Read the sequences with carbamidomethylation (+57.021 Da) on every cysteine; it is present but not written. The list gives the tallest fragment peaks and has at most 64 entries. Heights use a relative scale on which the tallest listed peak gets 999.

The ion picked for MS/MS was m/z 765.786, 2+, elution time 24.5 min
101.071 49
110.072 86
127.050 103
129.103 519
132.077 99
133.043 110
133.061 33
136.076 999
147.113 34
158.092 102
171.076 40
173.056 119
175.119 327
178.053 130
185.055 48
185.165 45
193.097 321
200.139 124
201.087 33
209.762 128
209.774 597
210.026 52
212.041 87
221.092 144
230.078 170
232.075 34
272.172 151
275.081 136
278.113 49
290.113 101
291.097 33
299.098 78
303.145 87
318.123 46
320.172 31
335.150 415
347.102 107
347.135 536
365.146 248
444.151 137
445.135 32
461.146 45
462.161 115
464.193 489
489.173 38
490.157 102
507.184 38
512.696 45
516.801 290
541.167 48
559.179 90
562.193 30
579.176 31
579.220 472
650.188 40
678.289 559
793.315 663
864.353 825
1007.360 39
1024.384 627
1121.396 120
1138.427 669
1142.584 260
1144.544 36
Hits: {"GDGYNCADVDECR": "firm"}
Modifications: only the fixed ones
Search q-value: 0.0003
Annotation:
101.071 49 ?
110.072 86 ?
127.050 103 ?
129.103 519 ?
132.077 99 ?
133.043 110 immonium C(cam)
133.061 33 ?
136.076 999 immonium Y
147.113 34 ?
158.092 102 y1-17
171.076 40 ?
173.056 119 b2
175.119 327 y1
178.053 130 ?
185.055 48 ?
185.165 45 ?
193.097 321 internal GY-28
200.139 124 ?
201.087 33 ?
209.762 128 ?
209.774 597 ?
210.026 52 ?
212.041 87 ?
221.092 144 internal GY
230.078 170 b3
232.075 34 internal CA
272.172 151 ?
275.081 136 internal NC
278.113 49 internal YN
290.113 101 ?
291.097 33 ?
299.098 78 ?
303.145 87 ?
318.123 46 y2-17
320.172 31 ?
335.150 415 y2
347.102 107 internal CAD
347.135 536 ?
365.146 248 ?
444.151 137 ?
445.135 32 ?
461.146 45 internal NCAD
462.161 115 ?
464.193 489 y3
489.173 38 b5-18
490.157 102 b5-17
507.184 38 b5
512.696 45 y8(2+)
516.801 290 ?
541.167 48 ?
559.179 90 ?
562.193 30 y4-17
579.176 31 ?
579.220 472 y4
650.188 40 b6-17
678.289 559 y5
793.315 663 y6
864.353 825 y7
1007.360 39 y8-17
1024.384 627 y8
1121.396 120 y9-17
1138.427 669 y9
1142.584 260 ?
1144.544 36 ?

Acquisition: Source species: Macrostomum lignano. Recorded for this sample: strain: DV1; material: tail tissue; extract: deglycosylated. The proteins were cleaved with trypsin. Data were collected with HCD fragmentation on Q Exactive.